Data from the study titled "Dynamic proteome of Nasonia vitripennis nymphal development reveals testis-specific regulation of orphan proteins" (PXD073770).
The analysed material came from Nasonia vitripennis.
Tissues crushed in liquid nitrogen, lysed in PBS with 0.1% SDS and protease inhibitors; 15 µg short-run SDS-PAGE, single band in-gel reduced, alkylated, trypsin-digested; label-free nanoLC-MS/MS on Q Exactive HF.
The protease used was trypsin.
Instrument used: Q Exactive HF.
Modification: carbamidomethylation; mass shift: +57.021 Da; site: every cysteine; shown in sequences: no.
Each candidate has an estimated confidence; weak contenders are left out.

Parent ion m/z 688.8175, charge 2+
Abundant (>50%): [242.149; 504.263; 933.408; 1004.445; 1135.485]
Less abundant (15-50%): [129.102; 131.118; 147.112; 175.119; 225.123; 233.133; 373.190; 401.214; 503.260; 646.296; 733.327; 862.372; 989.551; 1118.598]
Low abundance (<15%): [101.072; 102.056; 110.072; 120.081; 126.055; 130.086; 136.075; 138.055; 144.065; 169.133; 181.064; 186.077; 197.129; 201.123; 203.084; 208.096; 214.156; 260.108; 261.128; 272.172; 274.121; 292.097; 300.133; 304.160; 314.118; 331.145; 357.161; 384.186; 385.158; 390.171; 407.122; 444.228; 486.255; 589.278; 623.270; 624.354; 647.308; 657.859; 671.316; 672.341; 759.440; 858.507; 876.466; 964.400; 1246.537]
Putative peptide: IQMAAESGGMPER - confident, 99%
Molecular formula: C55H93N17O20S2
Calculated monoisotopic mass: 1375.6224 Da
Mass error: -1.4 ppm
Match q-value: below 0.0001
Precursor neutral mass: 1375.620 Da
Peak identities:
- b2+, 242.15
- y11+, 1135.49
- y10+, 1004.45
- y9+, 933.41
- y7+, 733.33
- y8+, 862.37
- b2-NH3+, 225.12
- y1+, 175.12
- y6+, 646.30
- y3+, 401.21
- b3+, 373.19
- internal-MA, 203.08
- y12-H2O++, 623.27
- y2+, 304.16
- internal-MAA, 274.12
- y3-NH3+, 384.19
- imm Q, 101.07
- internal-QM, 260.11
- y5+, 589.28
- b4+, 444.23
- internal-QMA, 331.15
- imm E, 102.06
- a2+, 214.16